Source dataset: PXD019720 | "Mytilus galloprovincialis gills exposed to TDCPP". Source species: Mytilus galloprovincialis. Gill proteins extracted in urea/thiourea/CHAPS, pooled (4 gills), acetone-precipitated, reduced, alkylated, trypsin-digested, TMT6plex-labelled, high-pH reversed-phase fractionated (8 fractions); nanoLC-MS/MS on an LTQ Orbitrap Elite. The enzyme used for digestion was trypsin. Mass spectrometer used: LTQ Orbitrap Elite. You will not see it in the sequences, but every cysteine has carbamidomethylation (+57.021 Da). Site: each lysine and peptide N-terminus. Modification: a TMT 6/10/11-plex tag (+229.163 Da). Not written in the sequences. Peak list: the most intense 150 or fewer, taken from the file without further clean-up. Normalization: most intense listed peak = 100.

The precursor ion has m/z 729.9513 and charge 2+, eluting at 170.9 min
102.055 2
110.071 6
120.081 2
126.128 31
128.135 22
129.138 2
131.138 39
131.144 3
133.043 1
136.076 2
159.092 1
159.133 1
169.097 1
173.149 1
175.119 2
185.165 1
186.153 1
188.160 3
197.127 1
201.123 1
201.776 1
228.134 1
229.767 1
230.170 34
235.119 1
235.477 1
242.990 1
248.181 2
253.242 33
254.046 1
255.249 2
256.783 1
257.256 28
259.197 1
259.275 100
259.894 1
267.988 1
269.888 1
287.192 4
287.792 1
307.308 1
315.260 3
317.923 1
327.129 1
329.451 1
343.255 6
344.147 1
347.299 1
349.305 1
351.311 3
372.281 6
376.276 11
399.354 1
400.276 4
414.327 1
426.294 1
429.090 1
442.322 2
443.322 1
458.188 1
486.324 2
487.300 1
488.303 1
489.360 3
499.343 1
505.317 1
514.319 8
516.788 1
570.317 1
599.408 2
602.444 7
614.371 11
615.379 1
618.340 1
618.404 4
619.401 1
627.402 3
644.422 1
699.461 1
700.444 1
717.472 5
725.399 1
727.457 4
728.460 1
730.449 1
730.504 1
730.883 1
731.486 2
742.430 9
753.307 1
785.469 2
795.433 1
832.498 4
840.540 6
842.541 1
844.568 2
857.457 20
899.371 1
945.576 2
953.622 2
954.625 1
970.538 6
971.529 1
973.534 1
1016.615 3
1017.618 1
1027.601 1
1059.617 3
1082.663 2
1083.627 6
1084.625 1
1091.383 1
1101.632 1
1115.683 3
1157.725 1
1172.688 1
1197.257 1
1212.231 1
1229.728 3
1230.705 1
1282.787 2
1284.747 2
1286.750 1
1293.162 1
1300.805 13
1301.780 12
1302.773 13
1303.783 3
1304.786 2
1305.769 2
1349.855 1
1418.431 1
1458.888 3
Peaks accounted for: y1 at 376.276, y2 at 489.360, y3 at 602.444, y4 at 717.472, y5 at 832.498, y6 at 945.576, y7 at 1059.617, b1 at 287.192, b2 at 400.276, b3 at 514.319, b4 at 627.402, b5 at 742.430, b6 at 857.457, b7 at 970.538, b8 at 1083.627, y4-H2O at 699.461, y4-NH3 at 700.444, b5-NH3 at 725.399, a1 at 259.197, a2 at 372.281, a3 at 486.324, a4 at 599.408, precursor at 1458.888, int(IDD) at 344.147, int(NIDD) at 458.188, cleaved tag at 230.170, reporter ion at 126.128, reporter ion at 128.135, reporter ion at 129.138, reporter ion at 131.138, reporter ion at 131.144, b8 13C at 1084.625
Possible peptides:
1. GLNIDDLLK (prob. 99%)
Modifications: only the fixed ones
Molecular formula: C60[13C]8H117N13[15N]2O19
Monoisotopic mass: 1457.8859 Da
Error: +1.5 ppm
Matched intensity: 42%
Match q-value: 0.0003
Stretches of unproven order: none